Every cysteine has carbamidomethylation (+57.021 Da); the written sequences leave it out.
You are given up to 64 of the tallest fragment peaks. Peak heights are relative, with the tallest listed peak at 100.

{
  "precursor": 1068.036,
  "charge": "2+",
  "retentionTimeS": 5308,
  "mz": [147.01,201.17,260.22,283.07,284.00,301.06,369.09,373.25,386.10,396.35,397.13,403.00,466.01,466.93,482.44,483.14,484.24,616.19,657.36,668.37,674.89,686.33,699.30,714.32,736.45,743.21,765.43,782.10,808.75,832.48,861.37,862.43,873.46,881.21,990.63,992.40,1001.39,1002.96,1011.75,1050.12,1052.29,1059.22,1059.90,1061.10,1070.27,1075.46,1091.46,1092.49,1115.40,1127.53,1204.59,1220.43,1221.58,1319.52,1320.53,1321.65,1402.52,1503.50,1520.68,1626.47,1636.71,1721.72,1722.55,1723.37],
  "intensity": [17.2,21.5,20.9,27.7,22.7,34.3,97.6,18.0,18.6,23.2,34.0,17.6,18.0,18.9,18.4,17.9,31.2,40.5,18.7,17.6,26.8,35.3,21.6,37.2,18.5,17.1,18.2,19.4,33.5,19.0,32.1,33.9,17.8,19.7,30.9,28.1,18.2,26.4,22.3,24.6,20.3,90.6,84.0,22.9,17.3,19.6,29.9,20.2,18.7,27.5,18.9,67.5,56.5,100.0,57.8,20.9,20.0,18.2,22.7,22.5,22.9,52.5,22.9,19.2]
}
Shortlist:
  QGDISDSIVETEFGFHIIK - very high
PTMs: none; Molecular formula: C96H147N23O32; Calculated monoisotopic mass: 2134.0582 Da; Matched intensity: 47%; Bonds covered: 12 of 18; Source protein: PPIC-type PPIASE domain protein (HMPREF0389_00275, D6GRR9); Organism: Filifactor alocis; Stretches of unproven order: Q1-D3, S5-D6, S7-I8, T11-E12, F15-H16
Explained peaks:
- 147.01: y1 +K
- 260.22: y2 +I
- 373.25: y3 +I
- 657.36: y5 +FH
- 714.32: y6 +G
- 861.37: y7 +F
- 1091.46: y9 +TE
- 1220.43: y10 +E
- 1319.52: y11 +V
- 1721.72: y15
- 301.06: b3 +QGD
- 616.19: b6 +ISD
- 283.07: b3-H2O
- 397.13: b4-NH3
- 483.14: b5-H2O
- 386.10: a4
- 1059.22: precursor-H2O^2+
- 1059.90: precursor-NH3^2+
- 1092.49: y9 M+1
- 1221.58: y10 M+1
- 1320.53: y11 M+1
- 1722.55: y15 M+1

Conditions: The biological source of the sample is Filifactor alocis. Conditions of this sample: material: cells; medium: fastidious anaerobe agar; time: 3 days; extract: tryptic digest (PreOmics iST). The peptides come from proteins digested with trypsin. Fragment spectra were generated by HCD and measured on Orbitrap Fusion. Expect fragment mass errors of up to 0.5 m/z.